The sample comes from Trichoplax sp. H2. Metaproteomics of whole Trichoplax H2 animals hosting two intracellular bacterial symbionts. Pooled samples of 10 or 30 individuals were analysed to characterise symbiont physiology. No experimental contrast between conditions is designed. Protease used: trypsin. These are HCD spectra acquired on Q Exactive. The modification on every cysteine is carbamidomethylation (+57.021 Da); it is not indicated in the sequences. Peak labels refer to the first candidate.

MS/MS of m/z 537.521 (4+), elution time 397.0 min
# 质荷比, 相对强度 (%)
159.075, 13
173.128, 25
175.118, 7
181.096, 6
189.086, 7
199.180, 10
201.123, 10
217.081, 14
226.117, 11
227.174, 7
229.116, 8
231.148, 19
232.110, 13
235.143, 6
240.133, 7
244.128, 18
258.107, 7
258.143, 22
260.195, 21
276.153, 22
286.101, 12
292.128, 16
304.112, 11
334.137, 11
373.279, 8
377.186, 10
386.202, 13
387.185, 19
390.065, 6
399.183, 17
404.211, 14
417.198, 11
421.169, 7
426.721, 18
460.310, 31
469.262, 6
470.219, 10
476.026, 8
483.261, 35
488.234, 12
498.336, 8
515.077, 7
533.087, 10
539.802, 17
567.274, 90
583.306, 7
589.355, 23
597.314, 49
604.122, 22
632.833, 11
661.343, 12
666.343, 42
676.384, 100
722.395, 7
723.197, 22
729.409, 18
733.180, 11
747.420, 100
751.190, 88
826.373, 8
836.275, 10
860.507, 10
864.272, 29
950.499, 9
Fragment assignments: y2 at 276.153 | y3 at 404.211 | y4 at 567.274 | y5 at 666.343 | y6 at 826.373 | b2 at 244.128 | b6++ at 377.186 | b7++ at 426.721 | b8++ at 483.261 | b9++ at 539.802 | b10++ at 597.314 | b11++ at 632.833 | b12++ at 661.343 | y2-H2O at 258.143 | y3-H2O at 386.202 | y3-NH3 at 387.185 | b2-H2O at 226.117 | int YQE at 421.169 | int PFHQVL at 722.395
Best candidate: KDPFHQVLLDAGCVYQEK (prob. 0.99)
Molecular formula: C96H147N25O29S; Calculated mass: 2146.0517 Da; Explained intensity: 34%; Source protein: Sarcosine dehydrogenase, mitochondrial (TRIADDRAFT_53512, B3RPF1); Location: 548-565; Measured neutral mass: 2146.055 Da; Order taken from the database: K1-D2, P3-Q6, E17-K18